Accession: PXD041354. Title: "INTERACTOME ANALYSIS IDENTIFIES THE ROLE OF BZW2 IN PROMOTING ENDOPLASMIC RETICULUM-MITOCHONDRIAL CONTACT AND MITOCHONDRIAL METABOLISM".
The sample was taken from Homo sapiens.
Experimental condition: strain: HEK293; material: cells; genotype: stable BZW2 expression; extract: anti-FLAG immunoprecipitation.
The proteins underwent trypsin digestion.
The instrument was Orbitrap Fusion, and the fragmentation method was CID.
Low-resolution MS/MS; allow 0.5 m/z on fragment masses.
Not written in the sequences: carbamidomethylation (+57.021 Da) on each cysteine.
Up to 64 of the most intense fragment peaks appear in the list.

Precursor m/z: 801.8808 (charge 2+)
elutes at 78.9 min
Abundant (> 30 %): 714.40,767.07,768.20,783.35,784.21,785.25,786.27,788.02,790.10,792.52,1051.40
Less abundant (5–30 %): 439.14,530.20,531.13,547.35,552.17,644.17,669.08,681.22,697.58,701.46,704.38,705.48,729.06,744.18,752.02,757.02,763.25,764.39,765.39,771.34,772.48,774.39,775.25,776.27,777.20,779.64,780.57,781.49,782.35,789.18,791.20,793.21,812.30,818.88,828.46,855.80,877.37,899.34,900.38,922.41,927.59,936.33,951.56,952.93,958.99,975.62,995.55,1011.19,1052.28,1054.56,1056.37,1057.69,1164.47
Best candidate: GYAFIEFASFEDAK(+8) (tentative)
Fragment ions:
* 439.14 = b(4)
* 552.17 = b(5)
* 681.22 = b(6)
* 704.38 = y(6)
* 705.48 = y(6) isotope
* 775.25 = y(7)
* 792.52 = parent-H2O++
* 828.46 = b(7)
* 899.34 = b(8)
* 922.41 = y(8)
* 1051.40 = y(9)
* 1052.28 = y(9) isotope
* 1164.47 = y(10)